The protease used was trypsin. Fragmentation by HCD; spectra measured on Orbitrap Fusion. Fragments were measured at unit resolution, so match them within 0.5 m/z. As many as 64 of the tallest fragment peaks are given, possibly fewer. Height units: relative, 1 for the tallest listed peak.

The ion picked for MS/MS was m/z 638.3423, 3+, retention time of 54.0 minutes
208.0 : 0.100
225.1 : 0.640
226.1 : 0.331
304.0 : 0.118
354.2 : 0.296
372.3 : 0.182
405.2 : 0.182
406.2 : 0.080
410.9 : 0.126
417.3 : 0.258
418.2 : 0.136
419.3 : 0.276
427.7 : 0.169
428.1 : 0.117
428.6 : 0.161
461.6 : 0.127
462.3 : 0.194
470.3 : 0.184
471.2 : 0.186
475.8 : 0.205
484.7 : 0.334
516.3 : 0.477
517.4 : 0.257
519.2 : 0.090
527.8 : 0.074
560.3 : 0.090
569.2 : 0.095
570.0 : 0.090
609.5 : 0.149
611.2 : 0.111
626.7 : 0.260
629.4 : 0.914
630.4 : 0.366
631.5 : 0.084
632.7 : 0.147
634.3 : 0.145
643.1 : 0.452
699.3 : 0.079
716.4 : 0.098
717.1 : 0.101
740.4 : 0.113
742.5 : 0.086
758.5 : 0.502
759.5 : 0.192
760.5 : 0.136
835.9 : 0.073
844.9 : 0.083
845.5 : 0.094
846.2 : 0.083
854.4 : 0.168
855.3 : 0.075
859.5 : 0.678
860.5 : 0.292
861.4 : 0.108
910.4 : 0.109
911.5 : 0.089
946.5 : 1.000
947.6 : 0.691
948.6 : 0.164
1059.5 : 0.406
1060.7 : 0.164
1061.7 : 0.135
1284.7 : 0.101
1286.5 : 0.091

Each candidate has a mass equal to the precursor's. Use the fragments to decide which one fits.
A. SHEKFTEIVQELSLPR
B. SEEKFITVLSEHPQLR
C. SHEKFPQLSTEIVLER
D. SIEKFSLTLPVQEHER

C; SHEKFPQLSTEIVLER. The b and y ions that match come to 10 for A, 2 for B, 19 for C and 3 for D.

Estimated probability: 0.99
Fragment ions: b2 = 225.1, y2 = 304.0, b3 = 354.2, y3 = 417.3, b7(2+) = 427.7, b8(2+) = 484.7, y4 = 516.3, b9(2+) = 527.8, y15(3+) = 609.5, y5 = 629.4, y5+i = 630.4, y11(2+) or b11(2+) = 643.1, b12(2+) = 699.3, y12(2+) = 716.4, y6 = 758.5, y6+i = 759.5, y14-H2O(2+) = 835.9, y14(2+) = 845.5, b7 = 854.4, b7+i = 855.3, y7 = 859.5, y7+i = 860.5, y8 = 946.5, y8+i = 947.6, y9 = 1059.5, y9+i = 1060.7, y11 = 1284.7